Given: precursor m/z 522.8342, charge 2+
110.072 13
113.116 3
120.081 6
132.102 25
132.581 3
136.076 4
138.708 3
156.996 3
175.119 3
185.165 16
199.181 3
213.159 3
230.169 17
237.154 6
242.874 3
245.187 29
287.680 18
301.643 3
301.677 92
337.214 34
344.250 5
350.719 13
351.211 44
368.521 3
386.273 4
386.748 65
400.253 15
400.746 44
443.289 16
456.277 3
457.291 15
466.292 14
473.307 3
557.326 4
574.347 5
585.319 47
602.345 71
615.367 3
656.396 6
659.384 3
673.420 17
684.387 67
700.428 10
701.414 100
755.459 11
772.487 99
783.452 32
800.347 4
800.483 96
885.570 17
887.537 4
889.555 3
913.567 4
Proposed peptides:
#1 [+229.1629]-RSEVVIL, confident, 99%
Formula: C44[13C]4H86N11[15N]O13; Calculated mass: 1043.6542 Da; Precursor mass error: -0.3 ppm; Matched intensity: 68%; Source protein: Ferrochelatase, mitochondrial (FECH, P22830); Protein positions: 253-259; Neutral mass: 1043.654 Da; Termini: one end was not made by the enzyme; Order taken from the database: none
Peak assignments: y1 (132.102) | int(VI-CO) (185.165) | int(VI) (213.159) | tag ion (230.169) | y2 (245.187) | y3 (344.250) | b4++ (351.211) | b1 (386.273) | b5++ (400.746) | b2-NH3 (456.277) | b6++ (457.291) | b2 (473.307) | a3 (574.347) | b3-NH3 (585.319) | b3 (602.345) | a4 (673.420) | b4-NH3 (684.387) | b4 (701.414) | a5 (772.487) | b5-NH3 (783.452) | b5 (800.483) | a6 (885.570) | b6 (913.567)

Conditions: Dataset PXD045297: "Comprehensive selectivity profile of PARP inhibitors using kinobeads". The biological material was derived from Homo sapiens. Sample details: material: lysate mix of HEK293, K-562, HepG2 cells and placenta; method: kinobeads pull-down, TMT labelled. Protease: trypsin.